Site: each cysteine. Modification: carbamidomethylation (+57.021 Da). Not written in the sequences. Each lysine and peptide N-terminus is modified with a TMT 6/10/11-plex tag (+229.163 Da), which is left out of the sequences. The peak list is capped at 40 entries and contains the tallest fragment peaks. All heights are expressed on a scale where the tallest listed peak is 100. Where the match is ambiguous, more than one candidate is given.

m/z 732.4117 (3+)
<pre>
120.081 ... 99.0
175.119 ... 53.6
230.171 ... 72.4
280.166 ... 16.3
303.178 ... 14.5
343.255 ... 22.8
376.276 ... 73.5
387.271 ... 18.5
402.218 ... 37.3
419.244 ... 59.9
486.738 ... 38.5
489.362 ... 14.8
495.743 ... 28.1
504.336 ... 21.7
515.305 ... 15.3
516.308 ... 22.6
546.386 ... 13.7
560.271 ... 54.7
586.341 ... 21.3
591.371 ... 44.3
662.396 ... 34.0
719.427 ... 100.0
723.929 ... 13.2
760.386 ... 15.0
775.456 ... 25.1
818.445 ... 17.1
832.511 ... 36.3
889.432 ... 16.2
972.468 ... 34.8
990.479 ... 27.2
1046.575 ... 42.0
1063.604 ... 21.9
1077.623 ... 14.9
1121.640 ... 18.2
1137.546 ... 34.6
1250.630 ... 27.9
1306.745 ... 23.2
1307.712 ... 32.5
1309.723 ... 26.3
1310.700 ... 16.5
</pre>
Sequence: EQCIETFLILGASQK (confidence 99%)
Chemical formula: C92[13C]8H165N21[15N]2O29S | Calculated monoisotopic mass: 2194.2073 Da | Precursor mass error: +2.7 ppm | Intensity explained: 46% | Protein match: Adenylate cyclase type 6 (Adcy6, Q03343) | Location: 542-556 | Protein's organism: Rattus norvegicus | Precursor neutral mass: 2194.213 Da
Ions assigned: [(120.081, "Imm-F"), (230.171, "cleaved tag"), (376.276, "y1"), (504.336, "y2"), (591.371, "y3"), (719.427, "y5"), (760.386, "b4"), (832.511, "y6"), (889.432, "b5"), (972.468, "b6-H2O"), (990.479, "b6"), (1137.546, "b7"), (1250.630, "b8")]
Apparently also in the isolation window: GDFILVGDLMR, charge 2, m/z 732.91; its peaks: y1 175.119, b2 402.218, y3 419.244, b5 775.456, b8 1046.575, y9 1063.604

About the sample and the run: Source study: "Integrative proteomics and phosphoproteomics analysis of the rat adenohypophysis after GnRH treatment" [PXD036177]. Sample source (organism): Rattus norvegicus. The sample: material: adenohypophysis; multiplexed conditions: negative control and GnRH (gonadorelin) treated. Peptides were produced with trypsin as the protease. Instrument and fragmentation method: Q Exactive HF, HCD.